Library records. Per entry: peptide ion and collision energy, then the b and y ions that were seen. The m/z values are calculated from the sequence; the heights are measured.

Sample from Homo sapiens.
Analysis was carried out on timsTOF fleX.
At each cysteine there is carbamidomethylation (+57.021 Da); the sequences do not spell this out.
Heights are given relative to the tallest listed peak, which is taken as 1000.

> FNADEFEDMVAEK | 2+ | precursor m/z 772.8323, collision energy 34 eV
262.119,624[b2] 276.155,968[y2] 333.156,216[b3] 347.193,984[y3] 446.261,512[y4] 448.183,544[b4] 577.225,1000[b5] 577.301,872[y5] 692.328,432[y6] 724.294,680[b6]
821.371,776[y7] 853.336,256[b7] 968.363,280[b8] 968.439,864[y8] 1097.482,968[y9] 1099.404,424[b9] 1198.472,200[b10] 1212.509,472[y10] 1283.546,584[y11] 1397.589,352[y12]
1398.552,352[b12]

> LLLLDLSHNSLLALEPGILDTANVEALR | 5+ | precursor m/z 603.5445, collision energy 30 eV
340.259,712[b3] 351.201,763[y6^2+] 359.240,1000[y3] 488.283,475[y4] 553.814,729[b10^2+] 587.351,983[y5] 610.356,687[b11^2+] 666.898,559[b12^2+] 684.878,398[y13^2+] 701.394,576[y6]
702.417,432[b13^2+] 772.431,687[y7] 873.479,500[y8] 905.545,559[b8] 988.506,585[y9] 1101.590,365[y10] 1106.620,373[b10] 1219.704,390[b11] 1271.695,212[y12] 1403.826,381[b13]
1645.952,585[b15]

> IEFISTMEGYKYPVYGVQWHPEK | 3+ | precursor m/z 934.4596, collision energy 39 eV
373.208,617[y3] 390.202,545[b3] 503.286,419[b4] 572.283,569[y9^2+] 590.318,311[b5] 650.318,1000[b11^2+] 691.366,443[b6] 696.346,317[y5] 751.875,527[y12^2+] 815.922,347[y13^2+]
824.405,299[y6] 829.910,485[b14^2+] 925.965,359[y15^2+] 951.449,311[b8] 980.495,66[y8] 1008.471,317[b9] 1056.006,539[y17^2+] 1106.530,281[y18^2+] 1143.558,323[y9] 1146.556,377[b19^2+]
1150.046,515[y19^2+] 1206.588,461[y20^2+] 1280.122,892[y21^2+] 1339.679,138[y11]

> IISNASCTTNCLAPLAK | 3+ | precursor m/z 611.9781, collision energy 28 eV
227.175,424[b2] 306.708,236[y6^2+] 331.234,102[y3] 386.723,402[y7^2+] 428.287,1000[y4] 443.744,223[y8^2+] 494.268,154[y9^2+] 499.287,271[b5] 499.324,484[y5] 544.792,146[y10^2+]
586.320,139[b6] 612.408,680[y6] 624.807,226[y11^2+] 668.323,213[y12^2+] 746.350,119[b7] 772.439,375[y7] 804.379,248[y15^2+] 847.398,260[b8] 860.921,206[y16^2+] 886.482,573[y8]
948.445,164[b9] 987.529,208[y9] 1062.488,122[b10] 1088.577,119[y10] 1222.519,340[b11] 1248.608,57[y11] 1335.603,154[b12] 1335.640,25[y12] 1406.677,94[y13] 1503.693,35[b14]

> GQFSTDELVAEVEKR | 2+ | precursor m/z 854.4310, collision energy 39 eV
303.214,1000[y2] 333.156,488[b3] 420.188,834[b4] 432.257,455[y3] 521.235,215[b5] 660.367,364[y5] 731.405,793[y6] 765.305,760[b7] 830.473,760[y7] 878.389,463[b8]
943.557,314[y8] 977.457,604[b9] 1072.600,397[y9] 1177.537,554[b11] 1187.627,463[y10] 1288.674,554[y11] 1522.775,388[y13]

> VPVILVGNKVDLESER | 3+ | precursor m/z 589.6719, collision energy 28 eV
409.281,233[b4] 460.800,1000[b9^2+] 510.334,767[b10^2+] 520.236,414[y4] 522.365,737[b5] 573.791,564[y10^2+] 621.433,323[b6] 623.325,368[y11^2+] 633.320,556[y5] 678.455,737[b7]
679.867,1000[y12^2+] 736.409,646[y13^2+] 748.347,639[y6] 785.944,669[y14^2+] 834.470,737[y15^2+] 847.416,474[y7] 920.593,293[b9] 975.511,278[y8] 1089.553,534[y9] 1134.688,195[b11]
1146.575,564[y10] 1245.643,376[y11]

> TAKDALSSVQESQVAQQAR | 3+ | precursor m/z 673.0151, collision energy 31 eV
246.156,396[y2] 374.215,515[y3] 444.238,592[y8^2+] 487.251,550[b5] 501.267,1000[b10^2+] 502.273,438[y4] 508.760,473[y9^2+] 565.788,361[b11^2+] 572.789,751[y10^2+] 573.310,829[y5]
600.335,314[b6] 609.304,59[b12^2+] 622.323,414[y11^2+] 672.379,408[y6] 673.333,562[b13^2+] 687.367,432[b7] 722.868,527[b14^2+] 758.386,361[b15^2+] 774.399,432[b8] 800.437,704[y7]
873.468,243[b9] 886.445,450[b17^2+] 887.469,544[y8] 1001.526,284[b10] 1016.512,308[y9] 1130.569,456[b11]

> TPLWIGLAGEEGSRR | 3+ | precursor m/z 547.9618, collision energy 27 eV
312.192,154[b3] 431.212,110[y8^2+] 475.274,57[y4] 487.754,188[y9^2+] 498.271,343[b4] 516.265,1000[y10^2+] 572.807,886[y11^2+] 604.316,137[y5] 611.355,51[b5] 665.847,552[y12^2+]
668.377,99[b6] 722.389,402[y13^2+] 770.915,307[y14^2+] 790.380,93[y7] 861.417,125[y8] 909.519,57[b9] 1031.523,89[y10] 1167.604,66[b11]

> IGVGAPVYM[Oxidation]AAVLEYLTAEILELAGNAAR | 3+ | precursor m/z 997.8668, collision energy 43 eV
246.156,135[y2] 317.193,242[y3] 431.236,289[y4] 488.258,725[y5] 514.298,179[y10^2+] 559.295,979[y6] 578.820,219[y11^2+] 672.379,890[y7] 757.424,266[b8] 801.421,1000[y8]
867.457,166[y16^2+] 914.505,487[y9] 923.999,235[y17^2+] 973.533,142[y18^2+] 1027.589,478[y10] 1044.570,126[y20^2+] 1156.632,268[y11] 1199.620,65[y22^2+] 1227.669,184[y12] 1258.686,170[b13]
1328.717,124[y13] 1441.801,68[y14]

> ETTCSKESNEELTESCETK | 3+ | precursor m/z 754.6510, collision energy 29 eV
332.145,195[b3] 377.158,351[y6^2+] 377.203,201[y3] 418.676,315[b7^2+] 427.682,383[y7^2+] 484.224,305[y8^2+] 492.176,211[b4] 537.234,114[y4] 548.745,266[y9^2+] 583.735,230[b10^2+]
613.266,244[y10^2+] 624.266,601[y5] 648.256,403[b11^2+] 670.288,36[y11^2+] 704.798,451[b12^2+] 707.303,88[b6] 753.308,373[y6] 755.322,1000[b13^2+] 819.844,266[b14^2+] 836.345,289[b7]
854.356,997[y7] 885.889,201[y15^2+] 923.378,162[b8] 965.904,270[y16^2+] 967.440,416[y8] 1007.896,218[b17^2+] 1016.428,516[y17^2+] 1037.420,188[b9] 1058.420,292[b18^2+] 1066.952,192[y18^2+]
1096.483,292[y9] 1295.506,244[b11]

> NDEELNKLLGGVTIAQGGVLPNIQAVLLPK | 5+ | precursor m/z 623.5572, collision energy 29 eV
359.120,174[b3] 384.753,569[y7^2+] 470.334,354[y4] 488.162,535[b4] 535.280,465[b9^2+] 546.842,951[y10^2+] 563.791,340[b10^2+] 569.402,333[y5] 640.439,639[y6] 641.836,1000[b12^2+]
692.359,278[b13^2+] 768.498,188[y7] 843.384,382[b7] 848.449,861[b16^2+] 876.960,562[b17^2+] 881.582,299[y8] 955.005,583[b19^2+] 956.468,188[b8] 1069.552,458[b9] 1092.678,181[y10]
1183.595,181[b11] 1383.711,340[b13]

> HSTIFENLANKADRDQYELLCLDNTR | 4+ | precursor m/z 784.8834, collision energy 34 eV
389.679,483[y6^2+] 390.210,702[y3] 471.738,192[b8^2+] 505.237,477[y4] 586.298,318[b5] 618.321,695[y5] 628.325,523[b11^2+] 715.341,311[b6] 778.351,1000[y6] 829.384,781[b7]
891.435,629[y7] 941.442,749[y15^2+] 942.468,66[b8] 1002.482,708[b17^2+] 1004.519,298[y8] 1062.511,245[y17^2+] 1067.003,569[b18^2+] 1098.029,258[y18^2+] 1127.548,391[b10] 1180.088,351[b20^2+]
1539.711,338[y12]

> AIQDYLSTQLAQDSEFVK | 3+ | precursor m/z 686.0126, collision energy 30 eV
313.187,362[b3] 428.214,908[b4] 522.292,236[y4] 582.798,563[y10^2+] 591.277,293[b5] 609.324,259[y5] 633.322,322[y11^2+] 676.838,356[y12^2+] 704.361,385[b6] 724.351,396[y6]
733.380,368[y13^2+] 791.393,816[b7] 814.912,281[y14^2+] 852.410,655[y7] 872.425,649[y15^2+] 892.441,477[b8] 923.447,1000[y8] 936.455,546[y16^2+] 1020.500,218[b9] 1036.531,333[y9]
1133.584,454[b10] 1164.589,316[y10]

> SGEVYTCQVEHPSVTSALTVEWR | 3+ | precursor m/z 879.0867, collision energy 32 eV
274.103,787[b3] 361.198,1000[y2] 373.172,865[b4] 490.241,483[y3] 536.235,607[b5] 637.283,540[b6] 673.359,1000[y12^2+] 690.357,112[y5] 797.313,584[b7] 803.441,438[y6]
855.944,652[y15^2+] 916.910,955[b17^2+] 919.973,641[y16^2+] 999.989,596[y17^2+] 1024.440,326[b9] 1050.513,686[y18^2+] 1062.558,944[y9] 1132.044,730[y19^2+] 1138.031,405[b21^2+] 1181.578,832[y20^2+]
1345.711,281[y12]